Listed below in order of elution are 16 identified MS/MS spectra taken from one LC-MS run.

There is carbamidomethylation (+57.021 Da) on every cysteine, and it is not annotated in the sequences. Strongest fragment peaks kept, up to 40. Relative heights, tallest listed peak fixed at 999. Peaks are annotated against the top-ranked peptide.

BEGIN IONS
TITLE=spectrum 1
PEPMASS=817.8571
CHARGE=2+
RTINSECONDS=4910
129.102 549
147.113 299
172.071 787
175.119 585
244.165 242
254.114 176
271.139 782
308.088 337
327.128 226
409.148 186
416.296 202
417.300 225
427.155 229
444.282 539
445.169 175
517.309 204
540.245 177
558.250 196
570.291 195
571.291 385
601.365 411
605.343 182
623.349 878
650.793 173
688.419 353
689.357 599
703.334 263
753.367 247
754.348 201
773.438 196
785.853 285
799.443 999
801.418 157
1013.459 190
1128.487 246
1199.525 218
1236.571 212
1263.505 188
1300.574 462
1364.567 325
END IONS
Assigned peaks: {"147.113": "y1 +K", "1364.567": "y11", "172.071": "b2 +NG", "271.139": "b3 +V", "558.250": "b6 +TAD", "129.102": "y1-H2O", "1013.459": "y8-CH4SO", "1128.487": "y9-CH4SO", "1199.525": "y10-CH4SO", "1300.574": "y11-CH4SO", "254.114": "b3-NH3", "540.245": "b6-H2O", "785.853": "prec-CH4SO++"}
Ranked matches: {"NGVTADSM[Oxidation]EEM[Oxidation]YKK": "90%"}

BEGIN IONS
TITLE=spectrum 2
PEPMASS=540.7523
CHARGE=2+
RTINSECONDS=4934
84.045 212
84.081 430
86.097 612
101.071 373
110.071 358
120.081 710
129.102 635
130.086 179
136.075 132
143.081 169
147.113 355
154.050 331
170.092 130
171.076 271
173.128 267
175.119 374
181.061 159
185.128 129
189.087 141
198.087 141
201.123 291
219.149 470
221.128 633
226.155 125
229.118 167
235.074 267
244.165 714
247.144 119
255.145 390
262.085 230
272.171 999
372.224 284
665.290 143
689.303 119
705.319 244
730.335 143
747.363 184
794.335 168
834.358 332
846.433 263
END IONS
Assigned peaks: {"175.119": "y1 +R", "705.319": "y6", "834.358": "y7 +E", "247.144": "b2 +FV", "219.149": "a2", "84.045": "immonium E-H2O", "120.081": "immonium F"}
Ranked matches: {"FVEENGTER": "90%"}

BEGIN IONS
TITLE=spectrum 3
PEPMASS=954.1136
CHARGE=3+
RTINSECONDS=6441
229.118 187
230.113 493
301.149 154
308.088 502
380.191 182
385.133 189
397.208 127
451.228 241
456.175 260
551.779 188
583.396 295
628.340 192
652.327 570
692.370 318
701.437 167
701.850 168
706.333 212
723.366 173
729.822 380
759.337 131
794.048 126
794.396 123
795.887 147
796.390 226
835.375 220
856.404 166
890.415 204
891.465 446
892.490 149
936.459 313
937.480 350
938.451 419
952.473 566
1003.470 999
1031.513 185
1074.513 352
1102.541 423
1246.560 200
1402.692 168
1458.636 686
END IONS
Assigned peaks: {"706.333": "y8", "835.375": "y9 +E", "1003.470": "y11 +PA", "1074.513": "y12 +A", "1246.560": "y14 +GD", "1458.636": "y16 +PD", "729.822": "y16++", "230.113": "b3 +SAA", "301.149": "b4 +A", "952.473": "b10", "1402.692": "b15", "701.850": "b15++", "380.191": "b5-H2O", "1031.513": "b11-H2O", "385.133": "int(PDGD)", "451.228": "int(PPANA)", "456.175": "int(PDGDA)", "652.327": "int(PPKEEA)"}
Ranked matches: {"SAAAPPKEEAPPANAPDGDAPAEGSASAGEK": "90%"}

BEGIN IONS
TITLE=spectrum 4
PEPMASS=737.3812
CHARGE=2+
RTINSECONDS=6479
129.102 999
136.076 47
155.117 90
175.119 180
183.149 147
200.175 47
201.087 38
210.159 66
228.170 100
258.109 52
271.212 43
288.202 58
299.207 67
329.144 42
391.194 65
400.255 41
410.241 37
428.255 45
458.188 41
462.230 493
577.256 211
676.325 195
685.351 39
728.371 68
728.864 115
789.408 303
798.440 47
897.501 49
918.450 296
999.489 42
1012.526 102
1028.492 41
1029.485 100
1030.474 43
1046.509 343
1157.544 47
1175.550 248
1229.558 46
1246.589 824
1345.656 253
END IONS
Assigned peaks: {"175.119": "y1 +R", "391.194": "y3 +SE", "462.230": "y4 +A", "577.256": "y5 +D", "676.325": "y6 +V", "789.408": "y7 +L", "918.450": "y8 +E", "1046.509": "y9 +Q", "1175.550": "y10 +E", "1246.589": "y11 +A", "1345.656": "y12 +V", "228.170": "b2 +KV", "299.207": "b3 +A", "685.351": "b6 +EQE", "798.440": "b7 +L", "897.501": "b8 +V", "1012.526": "b9 +D", "1028.492": "y9-H2O", "1029.485": "y9-NH3", "1157.544": "y10-H2O", "1229.558": "y11-NH3", "210.159": "b2-H2O", "410.241": "b4-H2O", "200.175": "a2", "271.212": "a3", "728.371": "prec-H2O++", "728.864": "prec-NH3++", "201.087": "int(AE)", "258.109": "int(EQ)", "329.144": "int(AEQ)", "458.188": "int(AEQE)"}
Ranked matches: {"KVAEQELVDASER": "99%"}

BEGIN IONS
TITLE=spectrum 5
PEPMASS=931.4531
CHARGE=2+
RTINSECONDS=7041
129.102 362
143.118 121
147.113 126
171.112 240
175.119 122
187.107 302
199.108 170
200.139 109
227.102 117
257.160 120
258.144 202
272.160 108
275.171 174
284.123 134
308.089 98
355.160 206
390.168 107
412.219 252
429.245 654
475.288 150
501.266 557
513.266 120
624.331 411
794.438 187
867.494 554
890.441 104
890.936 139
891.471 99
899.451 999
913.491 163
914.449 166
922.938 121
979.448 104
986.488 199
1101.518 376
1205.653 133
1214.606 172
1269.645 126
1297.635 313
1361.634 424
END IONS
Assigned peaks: {"147.113": "y1 +K", "275.171": "y2 +Q", "501.266": "y4 +PE", "986.488": "b9", "1101.518": "b10 +D", "1214.606": "b11 +L", "1361.634": "b12 +M[Oxidation]", "129.102": "y1-H2O", "257.160": "y2-H2O", "258.144": "y2-NH3", "1297.635": "b12-CH4SO", "899.451": "prec-CH4SO++", "922.938": "prec-NH3++", "355.160": "int(PEQ)"}
Ranked matches: {"RLESGQSIDDLM[Oxidation]PEQK": "90%"}

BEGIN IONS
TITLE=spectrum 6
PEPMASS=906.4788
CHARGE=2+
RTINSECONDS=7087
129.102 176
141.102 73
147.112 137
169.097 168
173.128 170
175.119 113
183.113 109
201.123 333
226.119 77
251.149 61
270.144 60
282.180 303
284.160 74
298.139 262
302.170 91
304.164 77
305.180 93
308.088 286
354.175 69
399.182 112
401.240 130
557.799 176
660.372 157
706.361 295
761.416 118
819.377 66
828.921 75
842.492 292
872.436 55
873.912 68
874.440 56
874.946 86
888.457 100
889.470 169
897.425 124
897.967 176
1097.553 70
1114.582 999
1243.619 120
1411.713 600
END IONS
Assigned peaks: {"147.112": "y1 +K", "305.180": "y3 +SA", "660.372": "y7", "761.416": "y8 +T", "889.470": "y9 +Q", "1114.582": "y11 +PQ", "557.799": "y11++", "1243.619": "y12 +E", "1411.713": "y14 +PA", "706.361": "y14++", "201.123": "b2 +VT", "401.240": "b4 +VT", "129.102": "y1-H2O", "872.436": "y9-NH3", "1097.553": "y11-NH3", "183.113": "b2-H2O", "282.180": "b3-H2O", "173.128": "a2", "897.967": "prec-NH3++", "141.102": "int(PA-CO)", "169.097": "int(PA)", "226.119": "int(PQ)", "270.144": "int(TPA)", "284.160": "int(TVT-H2O)", "298.139": "int(PAE)", "302.170": "int(TVT)", "354.175": "int(PQQ)"}
Ranked matches: {"VTVTPAEPQQTGGQLSAK": "99%"}

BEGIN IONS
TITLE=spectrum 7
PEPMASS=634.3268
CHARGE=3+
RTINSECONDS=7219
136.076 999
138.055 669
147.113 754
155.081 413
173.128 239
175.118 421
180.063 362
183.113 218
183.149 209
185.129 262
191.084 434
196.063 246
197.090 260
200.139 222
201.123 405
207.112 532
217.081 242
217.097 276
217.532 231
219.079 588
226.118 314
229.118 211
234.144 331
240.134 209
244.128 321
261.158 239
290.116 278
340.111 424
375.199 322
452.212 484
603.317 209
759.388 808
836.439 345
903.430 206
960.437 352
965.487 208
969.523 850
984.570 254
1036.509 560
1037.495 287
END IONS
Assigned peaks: {"147.113": "y1 +K", "759.388": "y7", "969.523": "y9 +PL", "219.079": "b2 +M[Oxidation]A", "290.116": "b3 +A", "155.081": "b2-CH4SO", "226.118": "b3-CH4SO", "191.084": "a2"}
Ranked matches: {"M[Oxidation]AASEGQLKPLPGESLEK": "90%"}

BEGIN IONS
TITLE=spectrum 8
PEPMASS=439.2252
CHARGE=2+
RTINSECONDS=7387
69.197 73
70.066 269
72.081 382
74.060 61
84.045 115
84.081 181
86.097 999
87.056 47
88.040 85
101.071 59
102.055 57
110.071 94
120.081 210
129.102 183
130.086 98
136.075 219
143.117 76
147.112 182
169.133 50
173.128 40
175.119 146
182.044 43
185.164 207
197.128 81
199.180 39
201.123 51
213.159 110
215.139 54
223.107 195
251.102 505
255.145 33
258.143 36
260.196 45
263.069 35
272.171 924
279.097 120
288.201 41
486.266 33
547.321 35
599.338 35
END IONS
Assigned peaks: {"175.119": "y1 +R", "272.171": "y2 +P", "486.266": "y4 +VD", "279.097": "b2 +DY", "255.145": "y2-NH3", "88.040": "a1", "251.102": "a2", "185.164": "int(IV-CO)", "213.159": "int(IV)", "70.066": "immonium P", "72.081": "immonium V", "86.097": "immonium L/I", "136.075": "immonium Y"}
Ranked matches: {"DYIVDPR": "95%"}

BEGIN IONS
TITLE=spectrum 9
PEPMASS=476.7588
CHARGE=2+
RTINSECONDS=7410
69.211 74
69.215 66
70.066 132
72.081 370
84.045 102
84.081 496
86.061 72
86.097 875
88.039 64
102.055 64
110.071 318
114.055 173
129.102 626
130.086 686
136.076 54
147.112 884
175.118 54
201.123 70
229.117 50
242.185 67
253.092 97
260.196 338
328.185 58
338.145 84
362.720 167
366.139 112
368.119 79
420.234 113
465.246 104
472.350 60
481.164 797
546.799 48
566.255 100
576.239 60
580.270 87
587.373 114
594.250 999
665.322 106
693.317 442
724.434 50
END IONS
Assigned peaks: {"147.112": "y1 +K", "260.196": "y2 +L", "472.350": "y4 +LV", "587.373": "y5 +D", "724.434": "y6 +H", "362.720": "y6++", "420.234": "y7++ +D", "114.055": "b1 +[Acetyl]-A", "366.139": "b3 +DH", "481.164": "b4 +D", "594.250": "b5 +L", "693.317": "b6 +V", "129.102": "y1-H2O", "130.086": "y1-NH3", "242.185": "y2-H2O", "576.239": "b5-H2O", "86.061": "a1", "338.145": "a3", "566.255": "a5", "665.322": "a6", "201.123": "int(DL-CO)", "229.117": "int(DL)", "253.092": "int(DH)", "328.185": "int(DLV)", "368.119": "int(DHD)", "465.246": "int(HDLV)", "72.081": "immonium V", "84.081": "immonium K-NH3", "86.097": "immonium L/I", "88.039": "immonium D", "110.071": "immonium H"}
Ranked matches: {"[Acetyl]-ADHDLVLK": "99%"}

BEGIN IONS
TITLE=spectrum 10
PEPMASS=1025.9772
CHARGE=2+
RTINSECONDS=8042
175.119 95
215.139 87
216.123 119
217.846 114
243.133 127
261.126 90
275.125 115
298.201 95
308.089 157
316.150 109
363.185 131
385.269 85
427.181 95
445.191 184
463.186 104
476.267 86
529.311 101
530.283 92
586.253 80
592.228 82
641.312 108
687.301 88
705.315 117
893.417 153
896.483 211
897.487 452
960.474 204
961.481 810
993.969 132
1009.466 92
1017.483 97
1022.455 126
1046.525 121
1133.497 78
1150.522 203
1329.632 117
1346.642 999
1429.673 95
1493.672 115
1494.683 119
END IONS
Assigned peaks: {"363.185": "y3 +SEK", "476.267": "y4 +L", "893.417": "y8", "1022.455": "y9 +E", "1150.522": "y10 +Q", "1346.642": "y12 +PV", "1493.672": "y13 +M[Oxidation]", "243.133": "b2 +LE", "445.191": "b4 +SD", "705.315": "b6 +IM[Oxidation]", "1133.497": "y10-NH3", "1429.673": "y13-CH4SO", "427.181": "b4-H2O", "641.312": "b6-CH4SO", "687.301": "b6-H2O", "215.139": "a2", "993.969": "prec-CH4SO++", "261.126": "int(IM[Oxidation])", "316.150": "int(SDI)", "463.186": "int(SDIM[Oxidation])", "1494.683": "y13 isotope"}
Ranked matches: {"LESDIM[Oxidation]PVQESNSELSEK": "99%"}

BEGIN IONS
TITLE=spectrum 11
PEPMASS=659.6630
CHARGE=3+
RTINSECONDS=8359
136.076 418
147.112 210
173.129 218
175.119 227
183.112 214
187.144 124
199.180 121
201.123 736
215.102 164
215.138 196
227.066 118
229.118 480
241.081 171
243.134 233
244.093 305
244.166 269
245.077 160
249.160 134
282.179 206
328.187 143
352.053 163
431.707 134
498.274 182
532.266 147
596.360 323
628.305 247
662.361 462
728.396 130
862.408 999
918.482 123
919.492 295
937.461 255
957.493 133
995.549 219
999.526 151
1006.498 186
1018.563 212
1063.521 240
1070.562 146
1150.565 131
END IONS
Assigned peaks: {"147.112": "y1 +K", "244.166": "y2 +P", "1006.498": "y9", "1063.521": "y10 +G", "532.266": "y10++", "229.118": "b2 +VE", "999.526": "y10-CH4SO", "1070.562": "y11-CH4SO", "201.123": "a2", "244.093": "int(EGG)"}
Ranked matches: {"VELEGSDIAGPEGGFKM[Oxidation]PK": "90%"}

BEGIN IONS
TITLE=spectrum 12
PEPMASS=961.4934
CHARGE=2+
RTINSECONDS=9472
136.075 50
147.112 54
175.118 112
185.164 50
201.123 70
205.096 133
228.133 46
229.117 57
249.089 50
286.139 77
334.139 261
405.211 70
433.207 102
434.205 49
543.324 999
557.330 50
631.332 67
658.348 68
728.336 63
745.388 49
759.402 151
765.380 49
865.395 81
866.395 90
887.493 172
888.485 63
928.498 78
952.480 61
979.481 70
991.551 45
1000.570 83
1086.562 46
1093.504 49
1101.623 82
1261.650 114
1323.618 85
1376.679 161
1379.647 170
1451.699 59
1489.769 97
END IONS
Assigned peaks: {"175.118": "y1 +R", "543.324": "y5", "658.348": "y6 +D", "759.402": "y7 +T", "887.493": "y8 +K", "1000.570": "y9 +I", "1101.623": "y10 +T", "1261.650": "y11 +C", "631.332": "y11++", "1376.679": "y12 +D", "1489.769": "y13 +L", "745.388": "y13++", "205.096": "b2 +FG", "334.139": "b3 +E", "433.207": "b4 +V", "1379.647": "b12", "405.211": "a4", "952.480": "prec-H2O++", "201.123": "int(EV-CO)", "229.117": "int(EV)", "286.139": "int(GEV)"}
Ranked matches: {"FGEVLDCTIKTDPLTGR": "99%"}

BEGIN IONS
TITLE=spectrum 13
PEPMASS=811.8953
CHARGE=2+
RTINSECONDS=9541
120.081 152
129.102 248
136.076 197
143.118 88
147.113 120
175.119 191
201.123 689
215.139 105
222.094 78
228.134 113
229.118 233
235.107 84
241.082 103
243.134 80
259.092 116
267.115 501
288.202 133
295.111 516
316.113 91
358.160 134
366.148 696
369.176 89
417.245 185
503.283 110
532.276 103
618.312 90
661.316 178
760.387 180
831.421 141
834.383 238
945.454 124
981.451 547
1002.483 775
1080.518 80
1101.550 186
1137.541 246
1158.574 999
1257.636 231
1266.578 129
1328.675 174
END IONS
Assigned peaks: {"175.119": "y1 +R", "288.202": "y2 +L", "417.245": "y3 +E", "532.276": "y4 +D", "661.316": "y5 +E", "760.387": "y6 +V", "831.421": "y7 +A", "945.454": "y8 +N", "1002.483": "y9 +G", "1101.550": "y10 +V", "1158.574": "y11 +G", "1257.636": "y12 +V", "1328.675": "y13 +A", "295.111": "b2 +MY", "366.148": "b3 +A", "267.115": "a2", "215.139": "int(EL-CO)", "228.134": "int(AVG)", "235.107": "int(YA)", "243.134": "int(EL)", "136.076": "immonium Y"}
Ranked matches: {"MYAVGVGNAVEDELR": "99%"}
Probable second peptide in the scan: DIEEGVFSEDNLEK (2+, m/z 812.37): y1 147.113, b2 229.118, b3 358.160, y4 503.283, y5 618.312, y7 834.383, y8 981.451, y9 1080.518, y10 1137.541, y11 1266.578

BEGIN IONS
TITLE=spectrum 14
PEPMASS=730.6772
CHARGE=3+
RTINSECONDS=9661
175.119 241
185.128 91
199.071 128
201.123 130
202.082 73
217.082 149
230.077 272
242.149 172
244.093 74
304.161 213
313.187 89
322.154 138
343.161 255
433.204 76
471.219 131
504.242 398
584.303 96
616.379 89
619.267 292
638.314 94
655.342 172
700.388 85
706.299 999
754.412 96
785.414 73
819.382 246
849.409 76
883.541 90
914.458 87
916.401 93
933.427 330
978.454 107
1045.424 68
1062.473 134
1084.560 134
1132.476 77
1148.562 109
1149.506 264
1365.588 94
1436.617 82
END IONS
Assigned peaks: {"175.119": "y1 +R", "304.161": "y2 +E", "433.204": "y3 +E", "504.242": "y4 +A", "619.267": "y5 +D", "706.299": "y6 +S", "819.382": "y7 +L", "933.427": "y8 +N", "1062.473": "y9 +E", "1149.506": "y10 +S", "1365.588": "y12 +SE", "1436.617": "y13 +A", "230.077": "b2 +ND", "343.161": "b3 +L", "471.219": "b4 +Q", "584.303": "b5 +L", "655.342": "b6 +A", "754.412": "b7 +V", "916.401": "y8-NH3", "1132.476": "y10-NH3", "638.314": "b6-NH3", "202.082": "a2", "185.128": "int(LA)", "199.071": "int(SE-H2O)", "201.123": "int(LS)", "217.082": "int(SE)", "242.149": "int(LQ)", "244.093": "int(EN)", "313.187": "int(QLA)"}
Ranked matches: {"NDLQLAVASESENLSDAEER": "99%"}

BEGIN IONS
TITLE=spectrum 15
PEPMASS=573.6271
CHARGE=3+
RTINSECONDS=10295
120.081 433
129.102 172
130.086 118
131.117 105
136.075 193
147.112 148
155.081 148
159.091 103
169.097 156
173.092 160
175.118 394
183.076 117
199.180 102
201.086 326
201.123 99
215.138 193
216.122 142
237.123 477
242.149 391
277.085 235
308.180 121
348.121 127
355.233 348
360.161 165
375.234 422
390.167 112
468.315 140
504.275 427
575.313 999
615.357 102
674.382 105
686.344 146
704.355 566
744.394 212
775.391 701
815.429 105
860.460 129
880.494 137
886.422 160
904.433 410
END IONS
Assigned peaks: {"175.118": "y1 +R", "375.234": "y3 +SI", "504.275": "y4 +E", "575.313": "y5 +A", "704.355": "y6 +E", "775.391": "y7 +A", "904.433": "y8 +E", "242.149": "b2 +LQ", "355.233": "b3 +L", "468.315": "b4 +I", "615.357": "b5 +M[Oxidation]", "744.394": "b6 +E", "815.429": "b7 +A", "686.344": "y6-H2O", "886.422": "y8-H2O", "173.092": "int(EA-CO)", "183.076": "int(EA-H2O)", "201.086": "int(EA)", "201.123": "int(SI)", "277.085": "int(M[Oxidation]E)", "348.121": "int(M[Oxidation]EA)", "390.167": "int(IM[Oxidation]E)"}
Ranked matches: {"LQLIM[Oxidation]EAEAEAESIR": "99%"}

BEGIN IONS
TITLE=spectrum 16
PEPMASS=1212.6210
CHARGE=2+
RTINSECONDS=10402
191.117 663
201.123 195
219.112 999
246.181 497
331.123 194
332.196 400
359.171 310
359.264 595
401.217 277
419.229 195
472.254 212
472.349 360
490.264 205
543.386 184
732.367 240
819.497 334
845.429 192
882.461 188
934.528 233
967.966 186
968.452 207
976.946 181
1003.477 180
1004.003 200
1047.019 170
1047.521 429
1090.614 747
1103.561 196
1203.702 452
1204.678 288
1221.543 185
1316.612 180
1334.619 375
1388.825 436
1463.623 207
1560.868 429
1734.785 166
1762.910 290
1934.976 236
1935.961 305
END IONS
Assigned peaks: {"246.181": "y2 +VK", "359.264": "y3 +L", "472.349": "y4 +L", "543.386": "y5 +A", "819.497": "y7 +EF", "934.528": "y8 +D", "1090.614": "y10 +GV", "1203.702": "y11 +I", "1388.825": "y13 +GK", "1560.868": "y15 +GD", "1762.910": "y17 +SD", "1934.976": "y19 +GD", "1047.019": "y21++ +SA", "1103.561": "y22++ +L", "219.112": "b2 +AF", "332.196": "b3 +L", "419.229": "b4 +S", "490.264": "b5 +A", "1221.543": "b13", "1334.619": "b14 +I", "1734.785": "b18", "976.946": "b20++ +FA", "401.217": "b4-H2O", "472.254": "b5-H2O", "1316.612": "b14-H2O", "191.117": "a2", "201.123": "int(LS)", "331.123": "int(SAGD)"}
Ranked matches: {"AFLSAGDSDGDGKIGVDEFALLVK": "99%"}

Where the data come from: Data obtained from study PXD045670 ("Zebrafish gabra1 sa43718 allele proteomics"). The sample was prepared from Danio rerio. The sample: material: whole brain homogenate. Protease used: trypsin. MS used: Q Exactive.